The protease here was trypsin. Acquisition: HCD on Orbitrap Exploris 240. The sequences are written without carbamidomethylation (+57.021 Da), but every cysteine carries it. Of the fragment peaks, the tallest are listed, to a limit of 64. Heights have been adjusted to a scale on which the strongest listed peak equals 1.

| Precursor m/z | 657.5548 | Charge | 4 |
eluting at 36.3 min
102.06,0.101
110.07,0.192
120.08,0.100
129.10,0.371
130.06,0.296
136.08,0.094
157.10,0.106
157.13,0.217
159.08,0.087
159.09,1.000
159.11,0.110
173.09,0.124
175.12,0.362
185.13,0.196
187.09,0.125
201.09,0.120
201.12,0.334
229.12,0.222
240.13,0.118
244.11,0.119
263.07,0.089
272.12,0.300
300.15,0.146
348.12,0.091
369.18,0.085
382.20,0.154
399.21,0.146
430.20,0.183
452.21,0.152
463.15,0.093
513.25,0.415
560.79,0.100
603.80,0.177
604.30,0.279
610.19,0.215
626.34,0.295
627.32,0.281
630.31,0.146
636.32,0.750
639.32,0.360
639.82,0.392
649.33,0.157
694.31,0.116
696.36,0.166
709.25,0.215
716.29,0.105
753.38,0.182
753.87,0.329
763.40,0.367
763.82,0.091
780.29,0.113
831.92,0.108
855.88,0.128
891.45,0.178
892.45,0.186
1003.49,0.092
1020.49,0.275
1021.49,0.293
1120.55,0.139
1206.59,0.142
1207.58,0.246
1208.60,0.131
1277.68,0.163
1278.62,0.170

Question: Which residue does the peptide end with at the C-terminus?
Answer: Arginine (R)

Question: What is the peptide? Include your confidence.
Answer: AEM(ox)DM(ox)VAWGVDLASVEQHINSHR
Confidence: 99%
Next best: none

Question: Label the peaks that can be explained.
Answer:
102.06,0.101 E immonium
110.07,0.192 H immonium
120.08,0.100 ?
129.10,0.371 GV-CO internal
130.06,0.296 ?
136.08,0.094 ?
157.10,0.106 GV internal
157.13,0.217 LA-CO internal
159.08,0.087 AS internal
159.09,1.000 W immonium
159.11,0.110 ?
173.09,0.124 a2+
175.12,0.362 y1+
185.13,0.196 LA internal
187.09,0.125 ?
201.09,0.120 b2+
201.12,0.334 DL-CO internal
229.12,0.222 DL internal
240.13,0.118 ?
244.11,0.119 WG internal
263.07,0.089 M(ox)D internal
272.12,0.300 GVD internal
300.15,0.146 DLA internal
348.12,0.091 b3+
369.18,0.085 ?
382.20,0.154 y6++
399.21,0.146 y3+
430.20,0.183 ?
452.21,0.152 ?
463.15,0.093 b4+
513.25,0.415 y4+
560.79,0.100 ?
603.80,0.177 y10++
604.30,0.279 ?
610.19,0.215 b5+
626.34,0.295 y5+
627.32,0.281 ?
630.31,0.146 y11-H2O++
636.32,0.750 ?
639.32,0.360 y11++
639.82,0.392 y11++ 13C
649.33,0.157 ?
694.31,0.116 ?
696.36,0.166 ?
709.25,0.215 b6+
716.29,0.105 b7-CH4SO+
753.38,0.182 y13++
753.87,0.329 y13++ 13C
763.40,0.367 y6+
763.82,0.091 ?
780.29,0.113 b7+
831.92,0.108 ?
855.88,0.128 ?
891.45,0.178 y7+
892.45,0.186 y7+ 13C
1003.49,0.092 y8-NH3+
1020.49,0.275 y8+
1021.49,0.293 y8+ 13C
1120.55,0.139 ?
1206.59,0.142 y10+
1207.58,0.246 ?
1208.60,0.131 ?
1277.68,0.163 ?
1278.62,0.170 ?

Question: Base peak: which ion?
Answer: The ion W immonium accounts for m/z 159.09: the immonium ion of tryptophan.

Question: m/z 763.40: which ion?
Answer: That peak, m/z 763.40, is y6+: the last 6 residues (HINSHR), charge 1+.

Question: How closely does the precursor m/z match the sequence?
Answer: The expected m/z is 657.5549, making the error -0.1 ppm.